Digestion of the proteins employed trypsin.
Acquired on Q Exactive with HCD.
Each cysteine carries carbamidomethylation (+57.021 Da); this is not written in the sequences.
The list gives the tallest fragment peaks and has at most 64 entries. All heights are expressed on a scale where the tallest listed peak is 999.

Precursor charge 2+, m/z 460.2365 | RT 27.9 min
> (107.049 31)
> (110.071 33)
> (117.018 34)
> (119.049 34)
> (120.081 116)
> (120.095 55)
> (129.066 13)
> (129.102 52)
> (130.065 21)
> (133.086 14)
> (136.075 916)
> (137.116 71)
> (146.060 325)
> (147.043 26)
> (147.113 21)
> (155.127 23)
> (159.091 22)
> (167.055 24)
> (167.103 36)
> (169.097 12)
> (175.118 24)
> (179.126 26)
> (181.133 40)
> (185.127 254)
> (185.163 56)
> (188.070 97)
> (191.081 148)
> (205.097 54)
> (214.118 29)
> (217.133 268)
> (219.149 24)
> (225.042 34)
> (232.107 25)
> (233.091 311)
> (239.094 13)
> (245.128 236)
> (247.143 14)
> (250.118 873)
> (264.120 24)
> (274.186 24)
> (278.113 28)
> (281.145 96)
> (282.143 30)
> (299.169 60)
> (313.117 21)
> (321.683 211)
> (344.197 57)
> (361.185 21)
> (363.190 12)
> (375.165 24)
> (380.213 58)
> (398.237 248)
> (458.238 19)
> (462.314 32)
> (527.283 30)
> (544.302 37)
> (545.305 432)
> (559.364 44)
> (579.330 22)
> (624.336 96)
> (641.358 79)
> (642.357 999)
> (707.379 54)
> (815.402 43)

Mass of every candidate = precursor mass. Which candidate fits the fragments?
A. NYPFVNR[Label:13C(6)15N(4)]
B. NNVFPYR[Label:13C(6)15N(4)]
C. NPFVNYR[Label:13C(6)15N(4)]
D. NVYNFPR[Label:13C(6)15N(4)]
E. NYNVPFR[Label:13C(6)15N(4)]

Answer: A
The b and y ion matches total 8 for A, 1 for B, 2 for C, 2 for D and 4 for E.

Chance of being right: 98%
Marked peaks: 120.081 imm(F) | 136.075 imm(Y) | 185.127 y1 | 214.118 internal VN | 217.133 internal PF-28 | 219.149 internal FV-28 | 245.128 internal PF | 247.143 internal FV | 250.118 a2 | 278.113 b2 | 282.143 y2-17 | 299.169 y2 | 321.683 y5^2 | 344.197 internal PFV | 361.185 internal FVN | 375.165 b3 | 398.237 y3 | 458.238 internal PFVN | 545.305 y4 | 642.357 y5